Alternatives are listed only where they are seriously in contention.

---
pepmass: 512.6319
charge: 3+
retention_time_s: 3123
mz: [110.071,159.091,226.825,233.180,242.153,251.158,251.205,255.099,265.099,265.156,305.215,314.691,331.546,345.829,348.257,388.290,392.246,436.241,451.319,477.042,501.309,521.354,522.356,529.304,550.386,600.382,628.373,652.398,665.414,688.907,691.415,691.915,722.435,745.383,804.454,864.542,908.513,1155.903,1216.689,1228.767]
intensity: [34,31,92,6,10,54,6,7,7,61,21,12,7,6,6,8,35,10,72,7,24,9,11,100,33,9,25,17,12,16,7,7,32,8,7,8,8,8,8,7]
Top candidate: [TMTpro]-SHVWGN[Deamidated]VK[TMTpro]
Reliability: 99%
PTMs: a TMTpro tag on the N-terminus, deamidation on N6 and a TMTpro tag on K8 | Molecular formula: C58[13C]14H112N14[15N]4O18 | Backbone bonds with an ion: 7 of 7 | Observed mass: 1534.874 Da
Identified fragments: b2 529.304; y1 451.319; b2^2+ 265.156; b1 392.246; immonium H 110.071; y2 550.386; y4 722.435; immonium W 159.091; b3 628.373; a2 501.309; cleaved tag 305.215; y3 665.414; b3^2+ 314.691; b5^2+ 436.241; a3 600.382; y5 908.513

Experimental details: Digestion was done with trypsin. The mass spectrometer used for acquisition was Orbitrap Fusion Lumos.